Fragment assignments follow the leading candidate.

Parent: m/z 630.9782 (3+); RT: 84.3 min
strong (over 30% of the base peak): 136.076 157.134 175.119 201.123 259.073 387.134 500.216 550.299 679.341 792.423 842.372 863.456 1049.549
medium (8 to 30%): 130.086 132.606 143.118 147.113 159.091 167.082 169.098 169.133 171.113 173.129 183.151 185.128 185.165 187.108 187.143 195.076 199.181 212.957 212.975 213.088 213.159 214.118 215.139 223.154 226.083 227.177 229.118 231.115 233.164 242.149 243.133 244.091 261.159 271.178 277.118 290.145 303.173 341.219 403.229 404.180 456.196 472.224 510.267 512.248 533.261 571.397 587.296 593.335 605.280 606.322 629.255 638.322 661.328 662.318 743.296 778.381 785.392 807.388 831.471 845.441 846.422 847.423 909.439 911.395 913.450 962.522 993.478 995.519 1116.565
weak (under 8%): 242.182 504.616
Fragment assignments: y1 at 175.119, y2 at 290.145, y3 at 403.229, y4 at 550.299, y5 at 679.341, y6 at 792.423, y7 at 863.456, y8 at 962.522, y9 at 1049.549, b2 at 259.073, b3 at 387.134, b4 at 500.216, b5 at 629.255, b6 at 743.296, b7 at 842.372, y4-NH3 at 533.261, y5-H2O at 661.328, y5-NH3 at 662.318, y7-H2O at 845.441, y7-NH3 at 846.422, b2-CH4SO at 195.076, b8-H2O at 911.395, a4 at 472.224, int(VA-CO) at 143.118, int(AL-CO) at 157.134, int(VS-H2O) at 169.098, int(VA) at 171.113, int(AL) at 185.128, int(VS) at 187.108, int(LD-CO) at 201.123, int(NV) at 214.118, int(LE-CO) at 215.139, int(EN-H2O) at 226.083, int(LD) at 229.118, int(FL-CO) at 233.164, int(QL) at 242.149, int(LE) at 243.133, int(EN) at 244.091, int(FL) at 261.159, int(EF) at 277.118
Sequence: [-17.0265]-QM[+15.9949]QLENVSVALEFLDR
How sure: confident, 99%
PTMs: cyclisation to pyroglutamate on the N-terminus and oxidation on M2
Calculated monoisotopic mass: 1889.9193 Da
Precursor mass error: -3.5 ppm
Matched intensity: 67%

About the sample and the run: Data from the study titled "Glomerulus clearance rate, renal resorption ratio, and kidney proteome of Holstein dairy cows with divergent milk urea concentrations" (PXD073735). The sample material stems from Bos taurus. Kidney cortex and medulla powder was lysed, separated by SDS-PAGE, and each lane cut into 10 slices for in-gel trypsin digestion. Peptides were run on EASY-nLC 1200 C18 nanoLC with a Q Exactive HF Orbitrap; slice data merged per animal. Digestion of the proteins employed trypsin. Instrument: Q Exactive HF.